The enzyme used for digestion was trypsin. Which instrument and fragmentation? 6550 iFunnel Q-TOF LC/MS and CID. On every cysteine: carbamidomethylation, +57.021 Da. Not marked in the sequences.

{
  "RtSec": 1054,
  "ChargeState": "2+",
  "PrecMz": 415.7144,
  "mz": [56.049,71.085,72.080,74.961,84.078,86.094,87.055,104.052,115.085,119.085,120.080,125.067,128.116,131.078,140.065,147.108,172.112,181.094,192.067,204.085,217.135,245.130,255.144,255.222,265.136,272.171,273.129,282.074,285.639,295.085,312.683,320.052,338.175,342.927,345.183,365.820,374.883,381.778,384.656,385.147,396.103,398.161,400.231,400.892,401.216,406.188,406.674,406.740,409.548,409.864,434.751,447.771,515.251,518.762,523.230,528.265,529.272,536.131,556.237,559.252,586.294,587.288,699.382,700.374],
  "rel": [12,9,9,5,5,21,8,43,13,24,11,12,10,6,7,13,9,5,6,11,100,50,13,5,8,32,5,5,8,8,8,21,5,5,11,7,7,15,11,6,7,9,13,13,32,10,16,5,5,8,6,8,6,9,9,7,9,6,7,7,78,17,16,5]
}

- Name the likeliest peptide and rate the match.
  * MLGQEPR: 95%

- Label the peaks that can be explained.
  * 86.094 = imm L/I
* 104.052 = imm M
* 217.135 = a2
* 245.130 = b2
* 255.144 = y2-NH3
* 265.136 = y4^2
* 272.171 = y2
* 401.216 = y3
* 529.272 = y4
* 559.252 = b5
* 586.294 = y5
* 699.382 = y6